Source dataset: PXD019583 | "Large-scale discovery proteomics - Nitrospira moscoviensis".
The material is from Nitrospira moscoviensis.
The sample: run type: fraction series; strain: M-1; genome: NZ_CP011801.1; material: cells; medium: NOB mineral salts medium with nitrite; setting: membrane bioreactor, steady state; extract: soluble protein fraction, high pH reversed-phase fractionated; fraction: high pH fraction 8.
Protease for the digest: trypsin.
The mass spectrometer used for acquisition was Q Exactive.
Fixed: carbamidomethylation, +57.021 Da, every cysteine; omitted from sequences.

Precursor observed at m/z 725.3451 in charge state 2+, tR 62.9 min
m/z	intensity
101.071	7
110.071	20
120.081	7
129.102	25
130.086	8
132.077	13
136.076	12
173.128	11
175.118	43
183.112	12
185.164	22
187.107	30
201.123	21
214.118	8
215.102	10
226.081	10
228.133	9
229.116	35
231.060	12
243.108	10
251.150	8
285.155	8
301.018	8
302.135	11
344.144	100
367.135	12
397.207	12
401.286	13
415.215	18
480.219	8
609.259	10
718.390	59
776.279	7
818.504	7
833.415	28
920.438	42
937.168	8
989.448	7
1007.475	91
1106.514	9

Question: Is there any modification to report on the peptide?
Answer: Yes. Modification entry: deamidation on N7.

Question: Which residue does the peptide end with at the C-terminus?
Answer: Arginine (R).

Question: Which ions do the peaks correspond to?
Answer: 175.118 y1 | 401.286 y3 | 718.390 y6 | 833.415 y7 | 920.438 y8 | 1007.475 y9 | 229.116 b2 | 344.144 b3 | 201.123 a2 | 187.107 int. VS | 215.102 int. DV | 231.060 int. DD | 302.135 int. DVS

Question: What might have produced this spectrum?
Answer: {"LDDVSSN[+0.9840]GMELIR": 0.99}

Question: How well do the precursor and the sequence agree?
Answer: theoretical_mz=725.3481; error=-4.2 ppm.

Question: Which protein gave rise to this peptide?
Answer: Probable transaldolase (tal, A0A0K2G788), residues 133 to 145.